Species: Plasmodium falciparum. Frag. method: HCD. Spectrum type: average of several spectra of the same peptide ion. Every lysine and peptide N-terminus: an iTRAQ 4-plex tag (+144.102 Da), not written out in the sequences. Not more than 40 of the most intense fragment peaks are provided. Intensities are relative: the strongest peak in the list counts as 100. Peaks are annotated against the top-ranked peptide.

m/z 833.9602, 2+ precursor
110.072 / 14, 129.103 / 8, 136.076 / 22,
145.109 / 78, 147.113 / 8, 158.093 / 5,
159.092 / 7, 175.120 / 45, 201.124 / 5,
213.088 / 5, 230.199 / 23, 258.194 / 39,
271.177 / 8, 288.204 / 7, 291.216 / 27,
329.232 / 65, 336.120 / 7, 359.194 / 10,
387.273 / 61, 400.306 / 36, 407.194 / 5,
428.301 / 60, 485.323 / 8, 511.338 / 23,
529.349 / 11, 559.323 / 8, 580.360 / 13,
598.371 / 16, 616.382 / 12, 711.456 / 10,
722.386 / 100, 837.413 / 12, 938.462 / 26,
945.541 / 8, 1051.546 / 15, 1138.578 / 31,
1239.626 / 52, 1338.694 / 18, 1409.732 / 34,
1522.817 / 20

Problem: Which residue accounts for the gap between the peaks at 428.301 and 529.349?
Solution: With a residue mass of 101.048, threonine (T) matches the gap of 101.048.

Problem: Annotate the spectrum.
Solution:
y1 +R	175.12
y2 +I	288.20
y3 +V	387.27
y5 +GD	559.32
y6 +Y	722.39
y7 +D	837.41
y8 +T	938.46
y9 +L	1051.55
y10 +S	1138.58
y11 +T	1239.63
y12 +V	1338.69
y13 +A	1409.73
b1 +I	258.19
b2 +A	329.23
b3 +V	428.30
b4 +T	529.35
b5 +S	616.38
b8 +LTD	945.54
y1-NH3	158.09
y2-NH3	271.18
b4-H2O	511.34
b5-H2O	598.37
b6-H2O	711.46
a1	230.20
a3	400.31
internal-VT	201.12
internal-DYG	336.12
internal-AVTS	359.19
immonium Y	136.08
tag ion	145.11

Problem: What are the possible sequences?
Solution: IAVTSLTDYGDVIR [very high]

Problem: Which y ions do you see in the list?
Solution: y1, y2, y3, y5, y6, y7, y8, y9, y10, y11, y12 and y13.

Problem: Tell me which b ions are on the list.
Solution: b1, b2, b3, b4, b5 and b8.

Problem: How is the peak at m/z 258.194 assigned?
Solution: That peak, m/z 258.194, is b1: the first residue (I), charge 1+.

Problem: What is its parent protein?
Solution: Endoplasmic reticulum-resident calcium binding protein (ERC, Q8IIR7), residues 276 to 289.